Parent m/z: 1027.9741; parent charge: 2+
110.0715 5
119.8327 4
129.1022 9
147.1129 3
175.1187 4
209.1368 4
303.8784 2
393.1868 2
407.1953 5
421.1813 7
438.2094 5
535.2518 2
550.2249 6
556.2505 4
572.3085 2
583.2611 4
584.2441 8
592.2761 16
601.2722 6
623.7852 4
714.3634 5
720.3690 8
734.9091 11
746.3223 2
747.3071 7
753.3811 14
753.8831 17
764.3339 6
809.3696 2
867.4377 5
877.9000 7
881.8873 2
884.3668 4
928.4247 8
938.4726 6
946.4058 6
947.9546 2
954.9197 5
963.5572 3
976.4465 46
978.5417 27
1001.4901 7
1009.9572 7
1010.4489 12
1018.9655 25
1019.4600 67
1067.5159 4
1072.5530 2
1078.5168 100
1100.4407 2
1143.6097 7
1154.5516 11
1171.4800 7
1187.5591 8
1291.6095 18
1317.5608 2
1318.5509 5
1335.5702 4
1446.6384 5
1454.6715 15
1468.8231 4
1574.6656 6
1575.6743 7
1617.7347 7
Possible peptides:
  QATHYYHSEAFKGQMEK (99%)
Mods: none; Molecular formula: C91H131N25O28S; Monoisotopic mass: 2053.9316 Da; Explained intensity: 49%; Cleavages seen: 14 of 16; From protein: A-kinase anchor protein SPHKAP (SPHKAP, Q2M3C7); Protein positions: 318-334; Species: Homo sapiens; Observed mass: 2053.934 Da; Order not fixed by the main ion series: Q1-A2, M15-E16
Explained peaks: Imm-H (110.07), y1-18 (129.10), y1 (147.11), y3 (407.20), b4-17 (421.18), b4 (438.21), y4 (535.25), b5-18 (583.26), b5-17 (584.24), y5 (592.28), b5 (601.27), y6 (720.37), b6-18 (746.32), b6-17 (747.31), b6 (764.33), y13^2+ (809.37), y7 (867.44), y14^2+ (877.90), b15-17^2+ (881.89), b7-17 (884.37), y15^2+ (928.42), y8 (938.47), b16-17^2+ (946.41), b16^2+ (954.92), precursor-18^2+ (1018.97), precursor-17^2+ (1019.46), y9 (1067.52), b9-17 (1100.44), y10 (1154.55), b10-17 (1171.48), y11 (1291.61), b11-18 (1317.56), b11-17 (1318.55), b11 (1335.57), b12-17 (1446.64), y12 (1454.67), y13 (1617.73)

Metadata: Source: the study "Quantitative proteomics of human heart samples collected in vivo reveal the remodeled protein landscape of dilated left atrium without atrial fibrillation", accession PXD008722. Source organism: Homo sapiens. The sample: material: right atrium biopsy; clinical group: mitral valve regurgitation; fraction: 9. The protein sample was treated with trypsin for digestion. The peptide ions were fragmented by HCD; the mass spectrometer was Q Exactive.